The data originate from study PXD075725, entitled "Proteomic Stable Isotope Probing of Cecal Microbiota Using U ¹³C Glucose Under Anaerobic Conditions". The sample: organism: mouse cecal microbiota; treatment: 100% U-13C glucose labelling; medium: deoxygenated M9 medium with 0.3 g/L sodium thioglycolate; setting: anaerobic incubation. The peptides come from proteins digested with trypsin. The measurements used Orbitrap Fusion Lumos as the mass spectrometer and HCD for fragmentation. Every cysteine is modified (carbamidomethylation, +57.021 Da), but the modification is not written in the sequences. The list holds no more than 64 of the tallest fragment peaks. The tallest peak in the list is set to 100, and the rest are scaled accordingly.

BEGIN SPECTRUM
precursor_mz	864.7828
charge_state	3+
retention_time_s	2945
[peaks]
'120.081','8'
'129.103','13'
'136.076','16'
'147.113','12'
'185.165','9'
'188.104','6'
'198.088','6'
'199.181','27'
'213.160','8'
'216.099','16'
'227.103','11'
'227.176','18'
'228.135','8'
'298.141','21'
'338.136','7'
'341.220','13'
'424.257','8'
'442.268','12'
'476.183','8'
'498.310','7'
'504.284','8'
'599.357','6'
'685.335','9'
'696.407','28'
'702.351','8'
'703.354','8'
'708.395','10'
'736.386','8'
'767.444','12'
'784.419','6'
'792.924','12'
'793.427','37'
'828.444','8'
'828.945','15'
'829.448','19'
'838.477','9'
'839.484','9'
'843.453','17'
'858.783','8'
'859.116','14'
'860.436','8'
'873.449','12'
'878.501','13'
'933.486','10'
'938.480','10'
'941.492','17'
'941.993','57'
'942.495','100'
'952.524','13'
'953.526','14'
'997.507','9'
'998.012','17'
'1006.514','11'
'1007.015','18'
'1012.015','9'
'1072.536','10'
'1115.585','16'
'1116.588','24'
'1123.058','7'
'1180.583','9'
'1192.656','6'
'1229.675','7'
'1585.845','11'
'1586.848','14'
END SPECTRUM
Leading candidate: VLNDKFGVVEGLM(+15.99)TTVHSTTATQK
How sure: very likely, 90%
Modifications: oxidation on M13; Chemical formula: C112H186N30O38S; Error: +0.0 ppm; Explained intensity: 15%; Bonds covered: 7 of 23; Measured neutral mass: 2591.327 Da
Fragment ions:
843.453,precursor-CH4SO+++
859.116,precursor-NH3+++
129.103,y_1-H2O+
147.113,y_1+
873.449,y_8+
938.480,y_18++
185.165,a_2+
1012.015,y_19++
120.081,F immonium
858.783,precursor-H2O+++
736.386,y_7+
860.436,y_16++
213.160,b_2+